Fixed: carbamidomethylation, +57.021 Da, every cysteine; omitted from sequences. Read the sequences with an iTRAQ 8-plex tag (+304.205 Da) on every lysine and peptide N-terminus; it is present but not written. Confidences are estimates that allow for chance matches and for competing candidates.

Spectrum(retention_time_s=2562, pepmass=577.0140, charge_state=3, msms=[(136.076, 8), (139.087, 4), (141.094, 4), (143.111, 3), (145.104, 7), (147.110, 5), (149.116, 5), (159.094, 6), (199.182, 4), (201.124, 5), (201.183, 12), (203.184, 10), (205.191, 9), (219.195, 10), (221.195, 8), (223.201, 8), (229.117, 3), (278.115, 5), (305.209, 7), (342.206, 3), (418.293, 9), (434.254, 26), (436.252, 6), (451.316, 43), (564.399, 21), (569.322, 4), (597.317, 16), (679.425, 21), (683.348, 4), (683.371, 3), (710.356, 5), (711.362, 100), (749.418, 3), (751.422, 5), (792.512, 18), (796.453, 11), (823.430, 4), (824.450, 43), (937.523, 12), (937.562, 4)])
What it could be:
1) EYNILLDIK (99%)
Calculated monoisotopic mass: 1728.0283 Da; Error: -4.7 ppm; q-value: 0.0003; Taxon: Felis catus
Peak identities: 136.076 (imm(Y)), 201.124 (LD-CO internal), 229.117 (LD internal), 278.115 (YN internal), 305.209 (tag ion), 434.254 (b1), 451.316 (y1), 564.399 (y2), 569.322 (a2), 597.317 (b2), 679.425 (y3), 683.371 (a3), 711.362 (b3), 792.512 (y4), 796.453 (a4), 824.450 (b4), 937.523 (b5)

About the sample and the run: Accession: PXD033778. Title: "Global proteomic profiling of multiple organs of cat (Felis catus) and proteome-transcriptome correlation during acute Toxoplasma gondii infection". Origin (species): Felis catus. Conditions of this sample: time: 7 days post-infection. Protease used: trypsin. Spectra from TripleTOF 5600.